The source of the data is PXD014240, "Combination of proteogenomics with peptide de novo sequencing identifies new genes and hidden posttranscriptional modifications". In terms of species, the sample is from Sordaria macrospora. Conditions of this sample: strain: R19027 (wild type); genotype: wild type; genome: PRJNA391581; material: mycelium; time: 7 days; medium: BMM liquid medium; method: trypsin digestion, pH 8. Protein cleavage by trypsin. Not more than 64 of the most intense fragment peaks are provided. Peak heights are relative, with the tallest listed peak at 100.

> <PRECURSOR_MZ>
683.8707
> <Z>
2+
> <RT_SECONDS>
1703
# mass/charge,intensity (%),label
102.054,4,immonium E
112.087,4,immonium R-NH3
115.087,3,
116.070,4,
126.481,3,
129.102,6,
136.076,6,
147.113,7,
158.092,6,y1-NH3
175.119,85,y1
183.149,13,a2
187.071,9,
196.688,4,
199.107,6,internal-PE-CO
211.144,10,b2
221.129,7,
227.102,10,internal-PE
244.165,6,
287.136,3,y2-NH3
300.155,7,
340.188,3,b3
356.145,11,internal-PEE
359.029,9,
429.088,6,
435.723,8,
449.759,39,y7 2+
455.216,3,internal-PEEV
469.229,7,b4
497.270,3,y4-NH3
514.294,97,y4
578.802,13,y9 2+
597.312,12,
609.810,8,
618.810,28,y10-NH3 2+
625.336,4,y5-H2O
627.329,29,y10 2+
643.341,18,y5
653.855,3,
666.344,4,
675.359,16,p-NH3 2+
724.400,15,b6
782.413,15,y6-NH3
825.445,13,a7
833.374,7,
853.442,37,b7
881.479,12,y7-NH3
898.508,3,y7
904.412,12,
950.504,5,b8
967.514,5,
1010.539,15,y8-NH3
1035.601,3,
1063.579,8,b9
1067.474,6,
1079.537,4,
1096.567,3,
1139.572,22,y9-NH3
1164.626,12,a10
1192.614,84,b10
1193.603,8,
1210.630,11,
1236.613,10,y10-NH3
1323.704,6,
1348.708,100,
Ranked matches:
1. LPEEVREPLER | very strong, 99%
Modifications: none | Chemical formula: C59H99N17O20 | Monoisotopic mass: 1365.7252 Da | Cleavages seen: 9 of 10 | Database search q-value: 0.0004 | Neutral mass: 1365.727 Da | Order not fixed by the main ion series: V5-R6